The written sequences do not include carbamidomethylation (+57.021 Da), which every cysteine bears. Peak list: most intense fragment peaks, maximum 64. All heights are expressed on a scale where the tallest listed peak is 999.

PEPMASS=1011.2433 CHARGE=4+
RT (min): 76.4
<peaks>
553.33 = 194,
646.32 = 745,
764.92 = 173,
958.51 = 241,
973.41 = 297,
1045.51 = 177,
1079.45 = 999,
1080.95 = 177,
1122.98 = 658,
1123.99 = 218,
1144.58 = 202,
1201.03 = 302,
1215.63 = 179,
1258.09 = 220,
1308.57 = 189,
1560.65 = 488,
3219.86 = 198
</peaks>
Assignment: VAPTALYELGAEVITLGVSPDGTNINEECGSTHPEAMAK, probability 60%
Precursor neutral mass: 4040.944 Da
Peak assignments: 1079.45 (y20++) | 646.32 (y6) | 1122.98 (y21++) | 1560.65 (y14) | 1201.03 (y23++) | 973.41 (y18++) | 958.51 (b9) | 553.33 (b6) | 1215.63 (b12)

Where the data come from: Sample source (organism): Caulobacter vibrioides. Conditions of this sample: strain: NA1000 derivative; material: cells; extract: anti-FLAG co-immunoprecipitation after formaldehyde crosslinking. Protein digestion was performed with trypsin. Fragmentation: HCD; instrument: Q Exactive Plus.